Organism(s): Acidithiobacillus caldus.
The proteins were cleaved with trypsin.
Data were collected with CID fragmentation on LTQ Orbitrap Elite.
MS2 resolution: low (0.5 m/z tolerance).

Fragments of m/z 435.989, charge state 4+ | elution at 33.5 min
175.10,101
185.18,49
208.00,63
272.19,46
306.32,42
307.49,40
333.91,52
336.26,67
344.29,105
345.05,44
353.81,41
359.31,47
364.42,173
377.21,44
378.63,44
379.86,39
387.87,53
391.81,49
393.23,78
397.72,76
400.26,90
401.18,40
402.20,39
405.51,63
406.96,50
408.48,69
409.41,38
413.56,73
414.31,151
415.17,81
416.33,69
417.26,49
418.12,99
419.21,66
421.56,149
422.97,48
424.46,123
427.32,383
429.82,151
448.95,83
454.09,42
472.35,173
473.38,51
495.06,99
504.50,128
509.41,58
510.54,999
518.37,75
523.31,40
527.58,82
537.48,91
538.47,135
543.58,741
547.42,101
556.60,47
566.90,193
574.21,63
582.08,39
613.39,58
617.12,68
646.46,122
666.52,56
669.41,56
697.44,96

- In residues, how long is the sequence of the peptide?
  The peptide has 16 residues.

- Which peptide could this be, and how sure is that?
  LVRPEASDGELREAAK, almost certain

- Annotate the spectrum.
  344.29 y6 2+, 400.26 y4-H2O, 418.12 y4, 495.06 y9 2+, 510.54 y14 3+, 538.47 y10 2+, 543.58 y15 3+, 666.52 b6